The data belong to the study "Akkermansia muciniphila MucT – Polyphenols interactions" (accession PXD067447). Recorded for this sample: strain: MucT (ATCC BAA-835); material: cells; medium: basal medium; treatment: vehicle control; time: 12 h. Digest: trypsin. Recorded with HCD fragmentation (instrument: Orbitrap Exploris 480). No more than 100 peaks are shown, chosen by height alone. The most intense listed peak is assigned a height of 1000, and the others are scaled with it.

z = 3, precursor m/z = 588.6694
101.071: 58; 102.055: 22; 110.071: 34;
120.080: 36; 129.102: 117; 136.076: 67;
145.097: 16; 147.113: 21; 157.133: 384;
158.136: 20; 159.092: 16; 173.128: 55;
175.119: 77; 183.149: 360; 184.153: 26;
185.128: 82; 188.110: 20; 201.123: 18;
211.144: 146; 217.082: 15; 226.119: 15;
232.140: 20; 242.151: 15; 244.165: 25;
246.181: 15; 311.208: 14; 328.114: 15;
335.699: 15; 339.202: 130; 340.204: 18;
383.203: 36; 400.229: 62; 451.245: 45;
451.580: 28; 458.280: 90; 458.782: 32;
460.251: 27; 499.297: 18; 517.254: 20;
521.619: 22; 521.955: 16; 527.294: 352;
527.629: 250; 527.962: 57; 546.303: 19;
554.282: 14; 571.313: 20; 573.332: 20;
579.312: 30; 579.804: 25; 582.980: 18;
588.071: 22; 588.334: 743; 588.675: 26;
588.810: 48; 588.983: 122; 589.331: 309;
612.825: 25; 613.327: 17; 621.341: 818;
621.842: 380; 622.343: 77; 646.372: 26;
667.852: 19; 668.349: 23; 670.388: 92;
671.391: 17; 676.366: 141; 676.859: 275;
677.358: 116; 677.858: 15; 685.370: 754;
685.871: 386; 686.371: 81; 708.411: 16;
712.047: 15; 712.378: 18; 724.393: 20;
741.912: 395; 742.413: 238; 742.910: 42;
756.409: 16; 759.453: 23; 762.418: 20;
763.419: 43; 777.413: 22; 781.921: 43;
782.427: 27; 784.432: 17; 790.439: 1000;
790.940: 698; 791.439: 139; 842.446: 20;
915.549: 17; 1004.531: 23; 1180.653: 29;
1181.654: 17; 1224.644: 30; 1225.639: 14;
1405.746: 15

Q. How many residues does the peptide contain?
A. A total of 15 residues.

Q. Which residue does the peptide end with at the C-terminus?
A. Arginine [R].

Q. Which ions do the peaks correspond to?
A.
| m/z | ion |
|---|---|
| 790.439 | y13 2+ |
| 621.341 | y10 2+ |
| 685.370 | y11 2+ |
| 790.940 | y13 2+ 13C |
| 741.912 | y12 2+ |
| 685.871 | y11 2+ 13C |
| 157.133 | a2 |
| 621.842 | y10 2+ 13C |
| 183.149 | IP-CO internal |
| 527.294 | y13 3+ |
| 676.859 | y11-NH3 2+ |
| 527.629 | y13 3+ 13C |
| 742.413 | y12 2+ 13C |
| 211.144 | IP internal |
| 676.366 | y11-H2O 2+ |
| 791.439 | y13 2+ 13C2 |
| 339.202 | PIQ internal |
| 677.358 | y11-NH3 2+ 13C |
| 458.280 | y7 2+ |
| 185.128 | b2 |
| 686.371 | y11 2+ 13C2 |
| 622.343 | y10 2+ 13C2 |
| 175.119 | y1 |
| 400.229 | y3 |
| 101.071 | immonium Q |
| 527.962 | y13 3+ 13C2 |
| 781.921 | y13-NH3 2+ |
| 742.910 | y12 2+ 13C2 |
| 383.203 | y3-NH3 |
| 120.080 | immonium F |
| 458.782 | y7 2+ 13C |
| 1224.644 | y10-NH3 |
| 782.427 | y13-NH3 2+ 13C |
| 184.153 | IP-CO internal 13C |
| 646.372 | y5 |
| 612.825 | y10-NH3 2+ |
| 759.453 | y6 |
| 158.136 | a2 13C |
| 340.204 | PIQ internal 13C |
| 499.297 | y4 |
| 613.327 | y10-NH3 2+ 13C |
| 915.549 | y7 |
| 226.119 | QP internal |
| 677.858 | y11-NH3 2+ 13C2 |
| 242.151 | IQ internal |
| 1225.639 | y10-NH3 13C |

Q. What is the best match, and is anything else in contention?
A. AIPIQPNDRIFVPQR
Posterior probability: 99%
Not ruled out: none
Likely interfering peptide: AINESKLNLNPLVEGR/3 at m/z 589.67, with y2 232.140, y4 460.251, y5 573.332, y6 670.388, y7 784.432